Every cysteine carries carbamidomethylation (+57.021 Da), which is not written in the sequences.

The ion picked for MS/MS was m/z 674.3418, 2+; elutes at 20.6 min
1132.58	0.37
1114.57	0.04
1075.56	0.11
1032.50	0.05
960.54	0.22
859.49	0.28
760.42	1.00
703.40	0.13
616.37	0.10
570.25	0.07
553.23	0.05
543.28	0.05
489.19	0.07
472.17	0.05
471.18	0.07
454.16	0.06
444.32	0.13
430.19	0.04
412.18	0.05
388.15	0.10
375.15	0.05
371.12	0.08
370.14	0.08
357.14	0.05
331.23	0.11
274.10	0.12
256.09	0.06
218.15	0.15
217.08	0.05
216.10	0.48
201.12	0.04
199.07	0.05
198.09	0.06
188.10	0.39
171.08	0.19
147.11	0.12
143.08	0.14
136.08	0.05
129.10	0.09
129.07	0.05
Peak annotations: 129.10 (y1-18); 147.11 (y1); 188.10 (a2); 198.09 (b2-18); 199.07 (b2-17); 201.12 (y2-17); 216.10 (b2); 217.08 (int(DT)); 218.15 (y2); 256.09 (b3-17); 274.10 (int(TGD)); 331.23 (y3); 370.14 (b4-18); 371.12 (b4-17); 375.15 (int(TGDT)); 388.15 (b4); 444.32 (y4); 471.18 (b5-18); 472.17 (b5-17); 489.19 (b5); 570.25 (b6-18); 616.37 (y6); 703.40 (y7); 760.42 (y8); 859.49 (y9); 960.54 (y10); 1075.56 (y11); 1114.57 (y12-18); 1132.58 (y12)
Putative peptide: NTGDTVGSGDLLAK
Est. probability: 99%
Not ruled out: -
Chemical formula: C55H94N16O23; Mass error: +0.9 ppm; Matched intensity: 86%; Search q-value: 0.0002; Precursor neutral mass: 1346.669 Da; Order not fixed by the main ion series: N1-T2, G9-D10

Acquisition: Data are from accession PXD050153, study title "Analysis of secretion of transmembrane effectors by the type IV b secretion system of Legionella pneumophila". The analysed material came from Legionella pneumophila. Peptides were generated by digestion with trypsin. Instrument: Q Exactive, HCD.